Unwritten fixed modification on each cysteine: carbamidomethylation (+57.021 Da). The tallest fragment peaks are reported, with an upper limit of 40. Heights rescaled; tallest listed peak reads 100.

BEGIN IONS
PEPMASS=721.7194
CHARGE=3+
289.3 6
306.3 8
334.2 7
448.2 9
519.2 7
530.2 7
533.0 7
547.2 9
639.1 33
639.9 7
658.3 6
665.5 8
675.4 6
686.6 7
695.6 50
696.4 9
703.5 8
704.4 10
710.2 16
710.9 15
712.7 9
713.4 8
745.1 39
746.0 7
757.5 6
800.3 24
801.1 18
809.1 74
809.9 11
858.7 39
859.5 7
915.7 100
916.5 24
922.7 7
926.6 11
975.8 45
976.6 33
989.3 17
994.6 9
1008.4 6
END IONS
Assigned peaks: 533.0 -> y10^2; 639.1 -> y12^2 +PD; 695.6 -> y13^2 +L; 745.1 -> y14^2 +V; 809.1 -> y15^2 +Q; 858.7 -> y16^2 +V; 915.7 -> y17^2 +N; 989.3 -> y18^2 +F; 334.2 -> b2 +WF; 448.2 -> b3 +N; 547.2 -> b4 +V; 675.4 -> b5 +Q; 665.5 -> b11^2; 704.4 -> y7-NH3; 530.2 -> b4-NH3; 658.3 -> b5-NH3; 757.5 -> b6-NH3; 519.2 -> a4
Rank 1: WFNVQVLPDMVIHAPTPAK
Reliability: 90%
Molecular formula: C102H155N25O25S | Mass error: +0.8 ppm | Matched intensity: 60% | Observed mass: 2162.136 Da

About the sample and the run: The sample is from Magallana gigas. Digestion: trypsin. The fragment scans are low resolution (about ±0.5 m/z).